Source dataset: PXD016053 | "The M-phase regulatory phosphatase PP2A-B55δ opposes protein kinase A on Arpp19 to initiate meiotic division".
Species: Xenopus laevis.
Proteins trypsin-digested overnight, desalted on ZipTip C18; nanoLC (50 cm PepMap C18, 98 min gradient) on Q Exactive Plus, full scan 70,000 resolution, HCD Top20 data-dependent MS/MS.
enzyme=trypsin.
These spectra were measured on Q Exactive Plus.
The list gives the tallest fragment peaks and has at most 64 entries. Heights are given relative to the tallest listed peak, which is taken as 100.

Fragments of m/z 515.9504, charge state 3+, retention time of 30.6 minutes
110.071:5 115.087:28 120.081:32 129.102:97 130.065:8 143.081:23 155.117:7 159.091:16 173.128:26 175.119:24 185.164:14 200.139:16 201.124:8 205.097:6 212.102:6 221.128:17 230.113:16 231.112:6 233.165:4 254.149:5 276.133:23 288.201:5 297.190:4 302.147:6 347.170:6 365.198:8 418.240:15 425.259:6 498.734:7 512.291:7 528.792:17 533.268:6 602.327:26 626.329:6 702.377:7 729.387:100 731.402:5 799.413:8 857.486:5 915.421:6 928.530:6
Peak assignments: 175.119 (y1 +R), 418.240 (y4 +TAA), 533.268 (y5 +D), 729.387 (y7 +PV), 365.198 (y7++), 857.486 (y8 +K), 928.530 (y9 +A), 528.792 (y11++ +GA), 602.327 (y12++ +F), 702.377 (y14++ +SI), 143.081 (b2 +AA), 230.113 (b3 +S), 212.102 (b3-H2O), 115.087 (a2), 173.128 (internal-SI-CO), 200.139 (internal-AK), 201.124 (internal-SI), 205.097 (internal-FG), 276.133 (internal-FGA), 297.190 (internal-AKP), 347.170 (internal-FGAA), 120.081 (immonium F)
Candidate sequences:
* AASIFGAAKPVDTAAR (prob. 99%)
Elemental formula: C68H112N20O21; Theoretical neutral mass: 1544.8311 Da; Observed mass: 1544.829 Da; Stretches of unproven order: G6-A7, P10-V11, T13-A15